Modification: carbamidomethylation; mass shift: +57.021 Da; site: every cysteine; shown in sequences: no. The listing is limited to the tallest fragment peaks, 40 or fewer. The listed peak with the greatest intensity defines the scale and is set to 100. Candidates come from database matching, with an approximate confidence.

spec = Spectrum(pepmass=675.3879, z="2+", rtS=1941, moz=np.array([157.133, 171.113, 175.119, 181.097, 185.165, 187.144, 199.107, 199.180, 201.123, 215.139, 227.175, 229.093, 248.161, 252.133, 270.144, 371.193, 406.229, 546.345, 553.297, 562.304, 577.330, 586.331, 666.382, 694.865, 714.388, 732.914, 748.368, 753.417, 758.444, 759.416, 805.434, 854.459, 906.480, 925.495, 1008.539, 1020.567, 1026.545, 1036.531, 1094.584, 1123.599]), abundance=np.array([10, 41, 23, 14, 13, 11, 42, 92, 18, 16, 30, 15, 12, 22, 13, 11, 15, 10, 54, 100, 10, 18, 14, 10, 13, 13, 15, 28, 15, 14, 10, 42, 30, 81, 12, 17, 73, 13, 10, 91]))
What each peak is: {"int(PT-CO)": 171.113, "int(PT-H2O)": 181.097, "int(PT)": 199.107, "a(2)": 199.180, "int(SL)": 201.123, "b(2)": 227.175, "y(2)": 248.161, "int(PTA-H2O)": 252.133, "int(PTA)": 270.144, "int(PTAT)": 371.193, "y(4)": 406.229, "y(5)": 553.297, "y(11)^2": 562.304, "y(6)": 666.382, "y(7)": 753.417, "y(8)": 854.459, "y(9)": 925.495, "y(10)-H2O": 1008.539, "y(10)": 1026.545, "y(11)": 1123.599}
Proposed sequence: IIPTATSLFSATK 0.99
Modifications: none; Chemical formula: C62H104N14O19; Monoisotopic mass: 1348.7602 Da; Mass error: +0.8 ppm; Bond coverage: 9 of 12; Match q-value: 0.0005; Observed mass: 1348.761 Da; Order not shown by the fragments: S10-A11, T12-K13

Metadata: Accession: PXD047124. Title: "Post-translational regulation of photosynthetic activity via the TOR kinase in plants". Organism: Nicotiana benthamiana. Agroinfiltrated leaves; biotin-labelled proteins enriched on streptavidin beads, or GFP-fusions immunoprecipitated with anti-GFP nanobody beads; on-bead or S-trap trypsin digestion; C18 nanoLC, Q Exactive Plus positive mode, top-10 DDA. Recorded for this sample: material: leaf. Proteolysis: trypsin. The spectra were recorded with HCD fragmentation.